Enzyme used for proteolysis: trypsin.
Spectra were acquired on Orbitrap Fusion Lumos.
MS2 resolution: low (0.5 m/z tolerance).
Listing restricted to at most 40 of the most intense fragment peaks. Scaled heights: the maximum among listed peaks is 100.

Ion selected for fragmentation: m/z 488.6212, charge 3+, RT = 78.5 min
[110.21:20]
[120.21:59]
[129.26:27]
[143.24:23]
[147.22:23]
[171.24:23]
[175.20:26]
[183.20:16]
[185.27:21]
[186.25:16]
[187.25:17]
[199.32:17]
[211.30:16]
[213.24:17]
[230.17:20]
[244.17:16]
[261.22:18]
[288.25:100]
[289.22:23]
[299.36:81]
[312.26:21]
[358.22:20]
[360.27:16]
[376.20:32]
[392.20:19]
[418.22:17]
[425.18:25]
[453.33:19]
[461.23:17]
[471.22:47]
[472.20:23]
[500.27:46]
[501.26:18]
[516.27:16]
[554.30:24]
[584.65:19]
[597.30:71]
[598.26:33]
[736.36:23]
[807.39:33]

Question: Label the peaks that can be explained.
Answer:
* 171.24 = a2
* 175.20 = y1
* 288.25 = y2
* 299.36 = y5^2
* 312.26 = b3
* 425.18 = b4
* 500.27 = y4
* 501.26 = y4+i
* 554.30 = b5
* 597.30 = y5
* 598.26 = y5+i
* 736.36 = b7-H2O

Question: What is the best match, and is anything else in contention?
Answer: TPLLEVTLPPDIR - confident, 99%

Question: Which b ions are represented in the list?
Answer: b3, b4 and b5.